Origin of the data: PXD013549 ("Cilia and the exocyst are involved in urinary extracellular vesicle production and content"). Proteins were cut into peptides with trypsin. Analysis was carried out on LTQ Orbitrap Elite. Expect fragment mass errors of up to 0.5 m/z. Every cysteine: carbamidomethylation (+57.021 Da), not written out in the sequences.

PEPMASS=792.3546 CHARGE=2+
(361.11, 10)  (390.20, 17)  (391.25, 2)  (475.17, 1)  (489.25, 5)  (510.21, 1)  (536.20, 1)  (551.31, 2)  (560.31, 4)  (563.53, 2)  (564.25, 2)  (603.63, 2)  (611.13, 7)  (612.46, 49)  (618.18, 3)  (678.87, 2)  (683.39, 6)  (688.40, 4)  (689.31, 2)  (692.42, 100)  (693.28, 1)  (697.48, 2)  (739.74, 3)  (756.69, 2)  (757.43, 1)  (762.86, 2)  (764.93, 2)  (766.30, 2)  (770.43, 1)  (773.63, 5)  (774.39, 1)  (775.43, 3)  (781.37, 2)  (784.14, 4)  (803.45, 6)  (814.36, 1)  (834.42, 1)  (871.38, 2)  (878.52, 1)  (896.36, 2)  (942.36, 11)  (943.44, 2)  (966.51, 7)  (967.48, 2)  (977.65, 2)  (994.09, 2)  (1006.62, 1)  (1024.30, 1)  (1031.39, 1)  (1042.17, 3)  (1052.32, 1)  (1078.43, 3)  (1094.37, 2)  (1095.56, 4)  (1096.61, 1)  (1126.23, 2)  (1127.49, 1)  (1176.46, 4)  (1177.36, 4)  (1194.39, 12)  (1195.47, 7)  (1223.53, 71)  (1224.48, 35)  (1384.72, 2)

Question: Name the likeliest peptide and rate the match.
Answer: SLCPCYDQAVSQR (almost certain, 99%)

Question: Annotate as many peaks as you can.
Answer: 390.20 y3, 489.25 y4, 560.31 y5, 688.40 y6, 803.45 y7, 966.51 y8, 1223.53 y10, 612.46 y10²⁺, 692.42 y11²⁺, 361.11 b3, 618.18 b5, 781.37 b6, 896.36 b7, 1095.56 b9, 1194.39 b10, 683.39 y11-H2O²⁺, 1078.43 b9-NH3, 1176.46 b10-H2O, 1177.36 b10-NH3, 391.25 y3+i, 689.31 y6+i, 967.48 y8+i, 1096.61 b9+i, 1195.47 b10+i, 1224.48 y10+i

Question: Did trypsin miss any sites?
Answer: No, none.

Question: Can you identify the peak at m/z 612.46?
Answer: That peak, m/z 612.46, is y10²⁺: the last 10 residues (PCYDQAVSQR), charge 2+.

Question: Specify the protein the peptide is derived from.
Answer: Carbonic anhydrase (CA2, A0A8C0MM32), residues 84 to 96.